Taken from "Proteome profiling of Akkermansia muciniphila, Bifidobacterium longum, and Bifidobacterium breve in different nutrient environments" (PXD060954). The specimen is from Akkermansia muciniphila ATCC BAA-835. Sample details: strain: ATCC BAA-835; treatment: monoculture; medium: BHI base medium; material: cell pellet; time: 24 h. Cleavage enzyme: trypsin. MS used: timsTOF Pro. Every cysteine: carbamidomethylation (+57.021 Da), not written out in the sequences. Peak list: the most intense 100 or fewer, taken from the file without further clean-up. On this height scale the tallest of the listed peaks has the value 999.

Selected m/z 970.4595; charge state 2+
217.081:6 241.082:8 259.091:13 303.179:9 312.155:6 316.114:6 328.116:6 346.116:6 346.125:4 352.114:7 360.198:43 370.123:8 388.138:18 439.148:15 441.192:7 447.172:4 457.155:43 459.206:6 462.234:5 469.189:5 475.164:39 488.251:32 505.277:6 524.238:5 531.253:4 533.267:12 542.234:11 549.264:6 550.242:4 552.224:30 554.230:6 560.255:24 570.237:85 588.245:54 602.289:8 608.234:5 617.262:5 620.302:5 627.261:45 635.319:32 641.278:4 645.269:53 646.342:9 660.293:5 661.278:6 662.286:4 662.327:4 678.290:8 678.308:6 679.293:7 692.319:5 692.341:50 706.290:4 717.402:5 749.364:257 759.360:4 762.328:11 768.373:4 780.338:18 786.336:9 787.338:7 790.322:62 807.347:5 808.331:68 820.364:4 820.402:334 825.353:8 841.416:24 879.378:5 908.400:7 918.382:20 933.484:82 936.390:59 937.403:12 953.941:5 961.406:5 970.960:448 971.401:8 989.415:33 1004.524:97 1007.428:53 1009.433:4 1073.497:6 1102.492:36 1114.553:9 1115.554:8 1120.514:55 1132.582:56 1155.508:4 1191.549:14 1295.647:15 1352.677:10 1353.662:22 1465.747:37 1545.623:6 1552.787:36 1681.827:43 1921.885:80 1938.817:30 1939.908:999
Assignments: {"303.179": "y2 +QR", "360.198": "y3 +G", "488.251": "y4 +Q", "635.319": "y5 +F", "692.341": "y6 +G", "749.364": "y7 +G", "820.402": "y8 +A", "933.484": "y9 +I", "1004.524": "y10 +A", "1132.582": "y11 +Q", "1295.647": "y12 +Y", "1352.677": "y13 +G", "1465.747": "y14 +L", "1552.787": "y15 +S", "1681.827": "y16 +E", "841.416": "y16²⁺", "259.091": "b2 +EE", "388.138": "b3 +E", "475.164": "b4 +S", "588.245": "b5 +L", "645.269": "b6 +G", "808.331": "b7 +Y", "936.390": "b8 +Q", "1007.428": "b9 +A", "1120.514": "b10 +I", "1191.549": "b11 +A", "768.373": "y15-NH3²⁺", "241.082": "b2-H2O", "370.123": "b3-H2O", "457.155": "b4-H2O", "570.237": "b5-H2O", "627.261": "b6-H2O", "790.322": "b7-H2O", "918.382": "b8-H2O", "989.415": "b9-H2O", "1102.492": "b10-H2O", "447.172": "a4", "560.255": "a5", "780.338": "a7", "908.400": "a8", "1939.908": "parent", "217.081": "internal ES", "346.125": "internal EES", "459.206": "internal EESL", "462.234": "internal LGYQ"}
Leading candidate: EEESLGYQAIAGGFQGQR, 0.99
Mods: none
Chemical formula: C83H126N24O30
Calculated monoisotopic mass: 1938.9072 Da
Explained intensity: 76%
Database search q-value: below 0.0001
Protein match: L-fucose isomerase (fucI, B2UN39)
Position in protein: 285-302
Organism: Akkermansia muciniphila
Observed mass: 1938.904 Da
Order not fixed by the main ion series: Q17-R18